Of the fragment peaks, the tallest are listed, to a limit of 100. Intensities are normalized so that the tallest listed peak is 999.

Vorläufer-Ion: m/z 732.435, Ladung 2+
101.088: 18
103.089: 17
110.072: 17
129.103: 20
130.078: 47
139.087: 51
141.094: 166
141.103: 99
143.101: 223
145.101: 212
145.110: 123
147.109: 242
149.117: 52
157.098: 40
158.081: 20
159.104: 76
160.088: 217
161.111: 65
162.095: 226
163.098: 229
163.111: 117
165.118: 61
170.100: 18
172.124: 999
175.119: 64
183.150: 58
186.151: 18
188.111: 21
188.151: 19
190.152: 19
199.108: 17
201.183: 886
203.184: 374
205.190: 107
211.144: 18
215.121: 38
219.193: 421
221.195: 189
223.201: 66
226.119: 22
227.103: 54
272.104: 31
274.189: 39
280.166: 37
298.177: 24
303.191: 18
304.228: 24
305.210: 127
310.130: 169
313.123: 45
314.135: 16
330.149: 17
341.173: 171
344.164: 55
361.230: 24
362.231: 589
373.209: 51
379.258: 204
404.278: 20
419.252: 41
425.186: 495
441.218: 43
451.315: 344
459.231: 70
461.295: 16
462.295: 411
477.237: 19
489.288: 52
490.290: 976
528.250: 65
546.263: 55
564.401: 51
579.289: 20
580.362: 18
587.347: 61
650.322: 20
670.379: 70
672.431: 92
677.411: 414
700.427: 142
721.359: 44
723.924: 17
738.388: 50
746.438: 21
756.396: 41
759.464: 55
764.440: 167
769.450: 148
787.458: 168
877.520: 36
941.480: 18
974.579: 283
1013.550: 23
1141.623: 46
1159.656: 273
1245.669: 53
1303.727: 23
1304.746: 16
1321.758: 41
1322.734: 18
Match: (itraq8)-GQPLSPEK(itraq8) (0.99)
Modifications: an iTRAQ 8-plex tag on the N-terminus and an iTRAQ 8-plex tag on K8; Elemental formula: C51[13C]14H110N16[15N]2O19; Matched intensity: 34%; Bonds covered: 7 of 7; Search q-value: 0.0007; Protein: Immunoglobulin heavy constant mu (IGHM, P01871); Residues: 369-376; Neutral mass: 1462.855 Da; Residues the ladder does not order: none
Assigned peaks:
280.166  int(PLS-H2O)
298.177  int(PLS)
305.210  intact tag
314.135  int(SPE)
362.231  b1
451.315  y1
462.295  a2
490.290  b2
580.362  y2
587.347  b3
672.431  a4
677.411  y3
700.427  b4
723.924  p-NH3(2+)
746.438  y4-H2O
759.464  a5
764.440  y4
769.450  b5-H2O
787.458  b5
877.520  y5
974.579  y6
1013.550  b7

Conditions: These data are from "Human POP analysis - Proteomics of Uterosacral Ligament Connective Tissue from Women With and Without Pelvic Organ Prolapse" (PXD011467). Origin (species): Homo sapiens. Sample conditions: material: uterosacral ligament connective tissue. Protein cleavage by trypsin. Data acquired on Q Exactive.